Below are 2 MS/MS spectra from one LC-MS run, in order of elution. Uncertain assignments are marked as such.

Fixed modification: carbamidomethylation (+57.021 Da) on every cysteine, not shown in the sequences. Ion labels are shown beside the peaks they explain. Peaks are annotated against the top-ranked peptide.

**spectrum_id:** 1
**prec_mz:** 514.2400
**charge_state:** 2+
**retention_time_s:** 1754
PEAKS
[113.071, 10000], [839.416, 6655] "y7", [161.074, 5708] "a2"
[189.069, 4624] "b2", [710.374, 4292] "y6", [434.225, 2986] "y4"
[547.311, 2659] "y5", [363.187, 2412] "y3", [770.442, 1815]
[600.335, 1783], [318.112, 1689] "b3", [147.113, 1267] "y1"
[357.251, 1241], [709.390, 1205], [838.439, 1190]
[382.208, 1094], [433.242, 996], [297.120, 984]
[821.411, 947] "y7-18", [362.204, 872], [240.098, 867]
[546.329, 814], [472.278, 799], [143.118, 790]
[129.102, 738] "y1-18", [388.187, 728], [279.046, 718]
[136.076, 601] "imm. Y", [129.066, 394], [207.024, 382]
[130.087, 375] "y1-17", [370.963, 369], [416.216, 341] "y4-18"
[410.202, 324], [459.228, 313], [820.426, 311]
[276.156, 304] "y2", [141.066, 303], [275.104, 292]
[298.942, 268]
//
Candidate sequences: {"GMEYLASQ(+0.98)K": "99%"}
Mods: deamidation on Q8
Precursor error: -3.6 ppm
Share of listed intensity explained: 55%
Order not fixed by the main ion series: G1-M2

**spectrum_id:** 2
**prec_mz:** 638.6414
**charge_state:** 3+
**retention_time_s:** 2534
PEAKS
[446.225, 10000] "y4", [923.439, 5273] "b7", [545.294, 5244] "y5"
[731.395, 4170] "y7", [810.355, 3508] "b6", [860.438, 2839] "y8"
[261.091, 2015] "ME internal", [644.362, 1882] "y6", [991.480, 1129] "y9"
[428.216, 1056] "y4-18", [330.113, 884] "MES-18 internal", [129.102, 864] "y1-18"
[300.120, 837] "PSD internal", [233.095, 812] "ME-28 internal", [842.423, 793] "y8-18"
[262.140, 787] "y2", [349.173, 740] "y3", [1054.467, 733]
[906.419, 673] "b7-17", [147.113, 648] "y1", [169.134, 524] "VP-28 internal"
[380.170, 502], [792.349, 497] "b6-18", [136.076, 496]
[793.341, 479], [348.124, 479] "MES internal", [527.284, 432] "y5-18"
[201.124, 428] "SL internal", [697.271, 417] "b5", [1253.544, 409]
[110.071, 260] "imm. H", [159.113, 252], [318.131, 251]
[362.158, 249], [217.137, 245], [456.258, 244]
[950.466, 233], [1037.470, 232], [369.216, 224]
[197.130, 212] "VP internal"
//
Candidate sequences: {"(+43.01)-N(+0.98)QHWSLIMESVVPSDK": "55%", "(+43.01)-NQ(+0.98)HWSLIMESVVPSDK": "45%"}
The fragments leave the site open.

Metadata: The sample is from Homo sapiens. The peptides result from digestion with trypsin. Fragmented by HCD.